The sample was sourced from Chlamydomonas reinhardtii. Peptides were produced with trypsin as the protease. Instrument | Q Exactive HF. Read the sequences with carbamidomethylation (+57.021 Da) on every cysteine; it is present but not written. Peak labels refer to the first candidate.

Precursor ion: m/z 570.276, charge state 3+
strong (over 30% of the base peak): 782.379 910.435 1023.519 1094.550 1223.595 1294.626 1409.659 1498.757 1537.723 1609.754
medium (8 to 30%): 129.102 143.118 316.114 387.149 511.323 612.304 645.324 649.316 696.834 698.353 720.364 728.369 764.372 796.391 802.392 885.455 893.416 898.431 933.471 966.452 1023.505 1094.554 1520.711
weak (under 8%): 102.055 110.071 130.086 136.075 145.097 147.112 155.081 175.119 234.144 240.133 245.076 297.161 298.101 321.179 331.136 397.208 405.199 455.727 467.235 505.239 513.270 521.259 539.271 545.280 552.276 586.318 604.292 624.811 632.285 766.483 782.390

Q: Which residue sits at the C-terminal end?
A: K, lysine.

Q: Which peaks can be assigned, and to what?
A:
| m/z | ion |
|---|---|
| 147.112 | y_1 |
| 234.144 | y_2 |
| 397.208 | y_3 |
| 782.379 | y_6 |
| 910.435 | y_7 |
| 455.727 | y_7++ |
| 1023.519 | y_8 |
| 1094.554 | y_9 |
| 1223.595 | y_10 |
| 612.304 | y_10++ |
| 1294.626 | y_11 |
| 1409.659 | y_12 |
| 1609.754 | y_14 |
| 129.102 | y_1-H2O |
| 130.086 | y_1-NH3 |
| 764.372 | y_6-H2O |
| 893.416 | y_7-NH3 |
| 539.271 | y_9-NH3++ |
| 1520.711 | y_13-H2O |
| 143.118 | a_2 |
| 245.076 | internal-ED |
| 298.101 | internal-AED-H2O |
| 316.114 | internal-AED |
| 387.149 | internal-AEDA |
| 102.055 | imm E |
| 136.075 | imm Y |

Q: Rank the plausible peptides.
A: VAEDAEALQNRDYSK, 0.99

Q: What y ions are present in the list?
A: y1, y2, y3, y6, y7, y8, y9, y10, y11, y12 and y14.

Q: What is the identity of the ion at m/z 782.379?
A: At m/z 782.379: y_6, corresponding to the last 6 residues (NRDYSK), charge 1+.